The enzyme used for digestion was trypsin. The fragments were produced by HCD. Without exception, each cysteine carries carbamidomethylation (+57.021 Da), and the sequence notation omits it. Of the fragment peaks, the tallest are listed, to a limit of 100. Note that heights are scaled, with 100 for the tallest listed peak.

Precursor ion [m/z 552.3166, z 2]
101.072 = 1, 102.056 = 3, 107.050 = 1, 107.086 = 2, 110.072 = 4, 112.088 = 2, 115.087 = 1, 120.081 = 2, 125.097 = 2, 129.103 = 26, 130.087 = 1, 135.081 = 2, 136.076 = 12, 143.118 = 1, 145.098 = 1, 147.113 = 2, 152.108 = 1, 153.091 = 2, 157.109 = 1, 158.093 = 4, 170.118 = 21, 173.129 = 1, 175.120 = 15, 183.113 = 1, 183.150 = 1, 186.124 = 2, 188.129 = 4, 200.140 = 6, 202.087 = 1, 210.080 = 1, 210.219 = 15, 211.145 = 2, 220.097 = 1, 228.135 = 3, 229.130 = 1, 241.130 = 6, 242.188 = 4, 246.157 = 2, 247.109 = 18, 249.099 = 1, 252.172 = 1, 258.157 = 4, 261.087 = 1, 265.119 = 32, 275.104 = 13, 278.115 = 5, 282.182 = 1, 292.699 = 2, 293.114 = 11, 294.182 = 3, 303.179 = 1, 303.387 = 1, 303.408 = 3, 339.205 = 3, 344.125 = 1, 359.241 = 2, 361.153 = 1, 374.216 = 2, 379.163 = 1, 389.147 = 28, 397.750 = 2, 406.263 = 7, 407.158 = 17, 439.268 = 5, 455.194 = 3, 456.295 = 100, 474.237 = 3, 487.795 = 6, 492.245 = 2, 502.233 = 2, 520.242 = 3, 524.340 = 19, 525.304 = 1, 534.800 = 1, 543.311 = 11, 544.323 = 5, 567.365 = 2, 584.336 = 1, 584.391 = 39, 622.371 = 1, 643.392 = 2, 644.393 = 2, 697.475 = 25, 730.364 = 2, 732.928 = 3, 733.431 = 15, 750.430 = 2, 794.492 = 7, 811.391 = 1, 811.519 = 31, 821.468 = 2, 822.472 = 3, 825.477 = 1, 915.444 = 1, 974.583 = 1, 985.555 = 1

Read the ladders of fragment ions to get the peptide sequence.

The precursor, m/z 552.3166 with charge state 2+, has neutral mass 1102.619 Da.

y series | from C-terminus | start H2O + H+ (19.018):
y1 175.120: +156.102 = R
y2 246.157: +71.037 = A
y3 359.241: +113.084 = L/I
y4 456.295: +97.054 = P
y5 584.391: +128.096 = K
y6 697.475: +113.084 = L/I
y7 811.519: +114.044 = N
y8 974.583: +163.064 = Y
Step from the last y ion to MH+: 129.04 = E

b series from the N-terminal end, starting value H+ (1.007):
b2 293.114: +292.107 = a gap that fits E + Y (order open)
b3 407.158: +114.044 = N
b4 520.242: +113.084 = L/I

Match: EYNLKPLAR, calculated mass 1102.613 Da. The steps do not tell L from I, so the letters chosen there are not shown by the ladders.

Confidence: 0.99
Marked peaks:
  175.120 y_1
  246.157 y_2
  359.241 y_3
  456.295 y_4
  584.391 y_5
  292.699 y_5++
  697.475 y_6
  811.519 y_7
  406.263 y_7++
  974.583 y_8
  487.795 y_8++
  293.114 b_2
  407.158 b_3
  520.242 b_4
  157.109 y_1-H2O
  158.093 y_1-NH3
  229.130 y_2-NH3
  439.268 y_4-NH3
  567.365 y_5-NH3
  794.492 y_7-NH3
  397.750 y_7-NH3++
  275.104 b_2-H2O
  389.147 b_3-H2O
  502.233 b_4-H2O
  102.056 a_1
  265.119 a_2
  379.163 a_3
  492.245 a_4
  543.311 precursor-H2O++
  183.150 internal-PL-CO
  200.140 internal-NL-CO
  211.145 internal-PL
  228.135 internal-NL
  242.188 internal-LK
  278.115 internal-YN
  282.182 internal-PLA
  112.088 imm(R-NH3)
  136.076 imm(Y)